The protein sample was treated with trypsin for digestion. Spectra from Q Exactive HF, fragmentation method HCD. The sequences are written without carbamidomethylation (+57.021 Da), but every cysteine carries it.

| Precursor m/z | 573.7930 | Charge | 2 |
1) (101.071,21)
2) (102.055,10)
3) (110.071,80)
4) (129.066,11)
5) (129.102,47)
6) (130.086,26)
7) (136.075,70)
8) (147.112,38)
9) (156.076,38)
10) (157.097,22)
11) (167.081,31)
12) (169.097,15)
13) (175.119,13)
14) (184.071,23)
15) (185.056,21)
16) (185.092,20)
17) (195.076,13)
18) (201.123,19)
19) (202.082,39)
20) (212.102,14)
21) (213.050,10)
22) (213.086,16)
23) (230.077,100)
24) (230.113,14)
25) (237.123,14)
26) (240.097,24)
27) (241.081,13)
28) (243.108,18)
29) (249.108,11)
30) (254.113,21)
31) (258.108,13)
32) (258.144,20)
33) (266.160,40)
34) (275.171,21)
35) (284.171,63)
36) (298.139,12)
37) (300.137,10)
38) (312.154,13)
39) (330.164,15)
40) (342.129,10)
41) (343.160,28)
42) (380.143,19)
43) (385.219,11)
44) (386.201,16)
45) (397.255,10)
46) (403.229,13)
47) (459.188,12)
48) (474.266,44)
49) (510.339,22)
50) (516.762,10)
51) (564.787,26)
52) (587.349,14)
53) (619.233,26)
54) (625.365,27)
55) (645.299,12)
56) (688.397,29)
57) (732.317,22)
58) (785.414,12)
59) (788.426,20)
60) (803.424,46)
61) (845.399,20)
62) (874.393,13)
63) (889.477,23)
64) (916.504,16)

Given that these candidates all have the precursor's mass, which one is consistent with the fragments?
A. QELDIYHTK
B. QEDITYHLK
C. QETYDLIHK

C

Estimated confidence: 99%
Peak labels: 110.071 = imm(H), 136.075 = imm(Y), 284.171 = y2, 129.102 = y1-H2O, 266.160 = y2-H2O, 147.112 = y1, 625.365 = y5, 619.233 = b5-H2O, 564.787 = prec-H2O 2+, 130.086 = y1-NH3, 240.097 = b2-H2O, 889.477 = y7, 732.317 = b6-H2O, 510.339 = y4, 101.071 = a1, 788.426 = y6, 845.399 = b7-H2O, 380.143 = internal TYD, 386.201 = y6-NH3 2+, 230.113 = a2, 241.081 = b2-NH3, 258.108 = b2, 342.129 = b3-NH3, 102.055 = imm(E), 397.255 = y3